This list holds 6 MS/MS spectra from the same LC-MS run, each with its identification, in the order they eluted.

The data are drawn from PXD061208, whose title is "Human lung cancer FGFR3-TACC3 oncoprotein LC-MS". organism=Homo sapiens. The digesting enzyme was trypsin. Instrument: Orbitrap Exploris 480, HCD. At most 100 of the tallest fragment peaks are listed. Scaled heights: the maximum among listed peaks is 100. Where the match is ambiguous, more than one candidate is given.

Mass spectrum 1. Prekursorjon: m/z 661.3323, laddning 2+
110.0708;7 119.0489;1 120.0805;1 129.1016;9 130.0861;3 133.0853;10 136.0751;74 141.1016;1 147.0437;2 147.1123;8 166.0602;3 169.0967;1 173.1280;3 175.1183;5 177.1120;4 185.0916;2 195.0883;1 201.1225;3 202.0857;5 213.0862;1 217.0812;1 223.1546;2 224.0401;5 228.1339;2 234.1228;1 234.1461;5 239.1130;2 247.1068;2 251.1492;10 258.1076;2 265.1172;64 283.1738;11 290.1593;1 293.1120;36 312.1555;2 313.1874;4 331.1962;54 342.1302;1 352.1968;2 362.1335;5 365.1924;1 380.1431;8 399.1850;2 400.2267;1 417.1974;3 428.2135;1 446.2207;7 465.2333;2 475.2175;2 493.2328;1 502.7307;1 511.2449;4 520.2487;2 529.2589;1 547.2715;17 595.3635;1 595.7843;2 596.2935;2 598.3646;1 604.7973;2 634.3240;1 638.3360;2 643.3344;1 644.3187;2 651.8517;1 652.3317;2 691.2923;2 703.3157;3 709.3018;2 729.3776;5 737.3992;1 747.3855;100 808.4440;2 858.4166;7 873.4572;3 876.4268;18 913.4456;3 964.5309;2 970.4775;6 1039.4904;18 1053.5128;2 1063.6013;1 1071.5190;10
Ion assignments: 175.1183 y1+ | 703.3157 y5+ | 913.4456 y7+ | 970.4775 y8+ | 1071.5190 y9+ | 604.7973 y10++ | 251.1492 b2+ | 352.1968 b3+ | 1053.5128 y9-H2O+ | 595.7843 y10-H2O++ | 223.1546 a2+ | 652.3317 prec-H2O++ | 110.0708 immonium H
Interpretation: LHTGPLPEQC[+71.0371]R
How sure: 0.90

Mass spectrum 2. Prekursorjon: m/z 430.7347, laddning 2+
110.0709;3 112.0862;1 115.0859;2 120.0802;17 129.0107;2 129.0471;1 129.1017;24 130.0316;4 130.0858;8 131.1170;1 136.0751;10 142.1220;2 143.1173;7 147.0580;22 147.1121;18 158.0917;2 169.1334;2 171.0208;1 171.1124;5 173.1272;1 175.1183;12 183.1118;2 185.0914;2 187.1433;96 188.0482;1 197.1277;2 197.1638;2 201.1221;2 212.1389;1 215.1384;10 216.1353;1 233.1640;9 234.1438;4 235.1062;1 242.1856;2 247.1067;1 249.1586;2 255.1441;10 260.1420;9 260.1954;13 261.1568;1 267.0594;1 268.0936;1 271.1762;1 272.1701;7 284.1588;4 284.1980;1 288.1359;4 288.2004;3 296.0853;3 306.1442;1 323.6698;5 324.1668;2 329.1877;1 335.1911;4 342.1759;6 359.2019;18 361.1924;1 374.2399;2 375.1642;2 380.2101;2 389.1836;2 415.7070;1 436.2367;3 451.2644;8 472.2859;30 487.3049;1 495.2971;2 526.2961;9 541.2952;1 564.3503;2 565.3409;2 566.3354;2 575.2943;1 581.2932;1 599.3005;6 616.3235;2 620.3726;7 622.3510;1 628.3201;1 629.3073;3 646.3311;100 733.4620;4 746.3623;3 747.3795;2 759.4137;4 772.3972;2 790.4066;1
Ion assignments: 175.1183 y1+ | 272.1701 y2+ | 359.2019 y3+ | 472.2859 y4+ | 646.3311 y5+ | 323.6698 y5++ | 759.4137 y6+ | 380.2101 y6++ | 215.1384 b2+ | 389.1836 b3+ | 158.0917 y1-NH3+ | 255.1441 y2-NH3+ | 342.1759 y3-NH3+ | 628.3201 y5-H2O+ | 629.3073 y5-NH3+ | 197.1277 b2-H2O+ | 187.1433 a2+ | 361.1924 a3+ | 173.1272 internal IS-CO | 183.1118 internal IS-H2O | 185.0914 internal SP | 201.1221 internal IS | 260.1420 internal LC[+71.0371]-CO | 288.1359 internal LC[+71.0371] | 112.0862 immonium R-NH3
Interpretation: TLC[+71.0371]ISPR
How sure: 0.90

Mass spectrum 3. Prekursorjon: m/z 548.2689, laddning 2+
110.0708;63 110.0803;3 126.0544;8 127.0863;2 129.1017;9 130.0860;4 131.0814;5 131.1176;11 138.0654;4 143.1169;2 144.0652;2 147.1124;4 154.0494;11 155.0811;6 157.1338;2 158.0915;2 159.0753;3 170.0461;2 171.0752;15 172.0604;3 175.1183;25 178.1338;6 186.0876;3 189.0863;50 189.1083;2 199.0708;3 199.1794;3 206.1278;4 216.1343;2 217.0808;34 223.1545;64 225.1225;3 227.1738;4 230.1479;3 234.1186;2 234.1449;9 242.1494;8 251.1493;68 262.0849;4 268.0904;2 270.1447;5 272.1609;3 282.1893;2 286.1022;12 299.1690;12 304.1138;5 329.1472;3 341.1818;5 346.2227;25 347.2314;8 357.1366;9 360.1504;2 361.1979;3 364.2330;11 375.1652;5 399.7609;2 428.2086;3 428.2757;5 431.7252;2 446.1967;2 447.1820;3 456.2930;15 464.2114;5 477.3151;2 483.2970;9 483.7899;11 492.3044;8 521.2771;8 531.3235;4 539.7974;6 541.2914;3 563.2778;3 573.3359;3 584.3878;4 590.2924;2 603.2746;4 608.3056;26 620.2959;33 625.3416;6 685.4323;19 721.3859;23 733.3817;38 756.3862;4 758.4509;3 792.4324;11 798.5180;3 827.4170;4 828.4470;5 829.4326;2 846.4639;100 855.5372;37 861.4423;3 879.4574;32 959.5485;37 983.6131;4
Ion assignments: 147.1124 y1+ | 234.1449 y2+ | 347.2314 y3+ | 521.2771 y4+ | 608.3056 y5+ | 721.3859 y6+ | 361.1979 y6++ | 792.4324 y7+ | 879.4574 y8+ | 217.0808 b2+ | 304.1138 b3+ | 129.1017 y1-H2O+ | 130.0860 y1-NH3+ | 216.1343 y2-H2O+ | 590.2924 y5-H2O+ | 861.4423 y8-H2O+ | 431.7252 y8-NH3++ | 199.0708 b2-H2O+ | 286.1022 b3-H2O+ | 357.1366 b4-H2O+ | 189.0863 a2+ | 272.1609 internal SAL
Interpretation: SESALSC[+71.0371]LSK
How sure: 0.90
Likely co-fragmented peptide: HLLIGVSSDR, 2+, precursor 548.81. Ions: 175.1183 y1+ | 251.1493 b2+ | 364.2330 b3+ | 464.2114 y4+ | 477.3151 b4+ | 563.2778 y5+ | 620.2959 y6+ | 733.3817 y7+ | 846.4639 y8+ | 959.5485 y9+

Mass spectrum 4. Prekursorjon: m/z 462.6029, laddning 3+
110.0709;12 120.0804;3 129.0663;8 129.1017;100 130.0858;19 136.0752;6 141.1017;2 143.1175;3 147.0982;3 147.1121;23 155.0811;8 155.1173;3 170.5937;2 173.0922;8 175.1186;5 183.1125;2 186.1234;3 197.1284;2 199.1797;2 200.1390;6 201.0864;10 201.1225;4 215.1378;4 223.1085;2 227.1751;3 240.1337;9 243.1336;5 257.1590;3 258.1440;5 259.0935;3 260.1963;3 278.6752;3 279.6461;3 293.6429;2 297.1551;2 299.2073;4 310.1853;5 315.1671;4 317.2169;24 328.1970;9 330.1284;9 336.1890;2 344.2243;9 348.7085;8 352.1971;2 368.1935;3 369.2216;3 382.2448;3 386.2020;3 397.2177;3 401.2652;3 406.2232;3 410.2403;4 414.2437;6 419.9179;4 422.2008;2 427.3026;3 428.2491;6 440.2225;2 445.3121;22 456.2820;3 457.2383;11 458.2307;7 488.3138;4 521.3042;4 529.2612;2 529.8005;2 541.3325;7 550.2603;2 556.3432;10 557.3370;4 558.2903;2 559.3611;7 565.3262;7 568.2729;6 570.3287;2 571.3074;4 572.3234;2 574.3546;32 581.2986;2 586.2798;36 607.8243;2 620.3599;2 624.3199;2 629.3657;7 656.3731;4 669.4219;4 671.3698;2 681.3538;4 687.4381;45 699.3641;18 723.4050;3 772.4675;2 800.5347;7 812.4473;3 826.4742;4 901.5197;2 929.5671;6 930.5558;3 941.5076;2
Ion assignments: 147.1121 y1+ | 260.1963 y2+ | 317.2169 y3+ | 445.3121 y4+ | 574.3546 y5+ | 687.4381 y6+ | 344.2243 y6++ | 800.5347 y7+ | 929.5671 y8+ | 529.8005 y9++ | 565.3262 y10++ | 629.3657 y11++ | 419.9179 y11+++ | 129.0663 b2+ | 257.1590 b3+ | 328.1970 b4+ | 457.2383 b5+ | 586.2798 b6+ | 293.6429 b6++ | 699.3641 b7+ | 812.4473 b8+ | 129.1017 y1-H2O+ | 130.0858 y1-NH3+ | 299.2073 y3-H2O+ | 427.3026 y4-H2O+ | 556.3432 y5-H2O+ | 557.3370 y5-NH3+ | 278.6752 y5-H2O++ | 669.4219 y6-H2O+ | 456.2820 y8-H2O++ | 656.3731 y12-NH3++ | 240.1337 b3-NH3+ | 120.0804 b3-H2O++ | 310.1853 b4-H2O+ | 568.2729 b6-H2O+ | 681.3538 b7-H2O+ | 558.2903 a6+ | 671.3698 a7+ | 173.0922 internal AE-CO | 186.1234 internal KG | 199.1797 internal IL-CO | 200.1390 internal AK | 201.0864 internal AE | 215.1378 internal EI-CO | 227.1751 internal IL | 243.1336 internal EI | 258.1440 internal EK | 259.0935 internal EE | 297.1551 internal EKG-H2O | 315.1671 internal EKG | 330.1284 internal AEE | 428.2491 internal LEKG
Interpretation: GAKAEEILEKGLK
How sure: 0.99

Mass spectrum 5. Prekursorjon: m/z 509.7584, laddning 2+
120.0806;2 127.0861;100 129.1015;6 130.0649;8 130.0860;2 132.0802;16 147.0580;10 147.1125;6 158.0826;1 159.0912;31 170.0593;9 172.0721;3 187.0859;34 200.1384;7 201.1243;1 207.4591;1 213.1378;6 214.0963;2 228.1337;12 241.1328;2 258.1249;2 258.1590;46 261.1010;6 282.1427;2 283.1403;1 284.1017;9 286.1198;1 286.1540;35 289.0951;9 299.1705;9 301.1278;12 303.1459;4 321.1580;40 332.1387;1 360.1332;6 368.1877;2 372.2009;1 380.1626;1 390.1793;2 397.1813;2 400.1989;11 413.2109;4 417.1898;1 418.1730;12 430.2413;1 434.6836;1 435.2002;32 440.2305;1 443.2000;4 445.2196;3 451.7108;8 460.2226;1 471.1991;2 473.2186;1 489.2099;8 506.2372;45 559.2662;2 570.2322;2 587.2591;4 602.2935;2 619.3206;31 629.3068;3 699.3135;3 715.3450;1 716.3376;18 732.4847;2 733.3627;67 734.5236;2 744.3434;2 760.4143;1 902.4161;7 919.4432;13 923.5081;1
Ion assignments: 147.1125 y1+ | 321.1580 y2+ | 435.2002 y3+ | 506.2372 y4+ | 619.3206 y5+ | 733.3627 y6+ | 919.4432 y7+ | 460.2226 y7++ | 286.1540 b2+ | 400.1989 b3+ | 129.1015 y1-H2O+ | 130.0860 y1-NH3+ | 303.1459 y2-H2O+ | 417.1898 y3-H2O+ | 418.1730 y3-NH3+ | 489.2099 y4-NH3+ | 602.2935 y5-NH3+ | 716.3376 y6-NH3+ | 902.4161 y7-NH3+ | 451.7108 y7-NH3++ | 258.1590 a2+ | 372.2009 a3+ | 200.1384 internal NL-CO | 228.1337 internal NL | 261.1010 internal NC[+71.0371]-CO | 289.0951 internal NC[+71.0371] | 299.1705 internal NLA | 301.1278 internal WN | 360.1332 internal ANC[+71.0371] | 413.2109 internal NLAN | 473.2186 internal LANC[+71.0371] | 159.0912 immonium W
Interpretation: VWNLANC[+71.0371]K
How sure: 0.90

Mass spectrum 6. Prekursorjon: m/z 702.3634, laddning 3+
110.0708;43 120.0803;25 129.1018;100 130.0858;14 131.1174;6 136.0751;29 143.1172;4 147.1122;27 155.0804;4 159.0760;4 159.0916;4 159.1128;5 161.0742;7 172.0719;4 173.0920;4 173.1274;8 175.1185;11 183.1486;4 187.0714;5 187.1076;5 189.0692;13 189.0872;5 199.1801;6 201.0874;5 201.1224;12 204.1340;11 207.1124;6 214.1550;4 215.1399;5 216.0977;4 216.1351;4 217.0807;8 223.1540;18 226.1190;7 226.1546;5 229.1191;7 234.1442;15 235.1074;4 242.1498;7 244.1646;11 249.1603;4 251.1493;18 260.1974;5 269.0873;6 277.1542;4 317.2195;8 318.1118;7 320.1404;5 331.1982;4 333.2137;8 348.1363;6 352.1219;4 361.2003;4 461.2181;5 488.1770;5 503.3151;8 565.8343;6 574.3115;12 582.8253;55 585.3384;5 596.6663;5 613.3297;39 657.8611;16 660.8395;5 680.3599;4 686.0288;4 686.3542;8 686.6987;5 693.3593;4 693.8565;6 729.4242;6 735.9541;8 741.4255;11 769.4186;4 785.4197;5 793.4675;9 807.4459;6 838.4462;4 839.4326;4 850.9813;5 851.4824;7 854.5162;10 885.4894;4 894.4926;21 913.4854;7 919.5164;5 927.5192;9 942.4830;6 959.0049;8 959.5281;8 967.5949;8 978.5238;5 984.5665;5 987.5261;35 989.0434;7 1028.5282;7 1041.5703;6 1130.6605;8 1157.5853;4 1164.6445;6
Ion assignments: 147.1122 y1+ | 234.1442 y2+ | 333.2137 y3+ | 503.3151 y5+ | 735.9541 y14++ | 793.4675 y15++ | 850.9813 y16++ | 894.4926 y17++ | 596.6663 y17+++ | 959.0049 y18++ | 987.5261 y19++ | 189.0692 b2+ | 318.1118 b3+ | 129.1018 y1-H2O+ | 130.0858 y1-NH3+ | 216.1351 y2-H2O+ | 215.1399 y4-NH3++ | 984.5665 y10-NH3+ | 885.4894 y17-H2O++ | 978.5238 y19-H2O++ | 161.0742 a2+ | 851.4824 y16++ 13C
Interpretation: MGESDDSILRLAKADGIVSK
How sure: 0.99